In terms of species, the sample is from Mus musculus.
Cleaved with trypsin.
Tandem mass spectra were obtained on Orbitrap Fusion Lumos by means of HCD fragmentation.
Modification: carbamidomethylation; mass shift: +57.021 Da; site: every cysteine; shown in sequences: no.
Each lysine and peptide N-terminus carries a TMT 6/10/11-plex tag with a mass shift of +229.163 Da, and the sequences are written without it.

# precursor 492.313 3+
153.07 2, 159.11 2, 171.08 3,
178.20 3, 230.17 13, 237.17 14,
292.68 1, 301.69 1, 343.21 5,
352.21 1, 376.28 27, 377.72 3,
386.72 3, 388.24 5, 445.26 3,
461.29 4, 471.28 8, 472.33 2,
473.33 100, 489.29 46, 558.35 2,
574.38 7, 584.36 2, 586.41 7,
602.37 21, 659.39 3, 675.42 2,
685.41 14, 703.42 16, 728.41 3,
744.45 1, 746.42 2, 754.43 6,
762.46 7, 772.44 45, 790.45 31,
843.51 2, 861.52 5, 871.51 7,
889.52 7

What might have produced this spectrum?
1) GTTITSVLPK - 0.99

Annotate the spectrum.
y1 +K = 376.28, y2 +P = 473.33, y2^2+ = 237.17, y3 +L = 586.41, b2 +GT = 388.24, b3 +T = 489.29, b4 +I = 602.37, b5 +T = 703.42, b6 +S = 790.45, b7 +V = 889.52, b3-H2O = 471.28, b4-H2O = 584.36, b5-H2O = 685.41, b6-H2O = 772.44, b7-H2O = 871.51, a3 = 461.29, a4 = 574.38, a5 = 675.42, a6 = 762.46, a7 = 861.52, tag ion = 230.17

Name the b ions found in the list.
b2, b3, b4, b5, b6 and b7.

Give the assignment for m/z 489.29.
Ion b3 is the peak at m/z 489.29: the first 3 residues (GTT), charge 1+.

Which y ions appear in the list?
y1, y2 and y3.

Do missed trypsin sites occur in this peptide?
None present.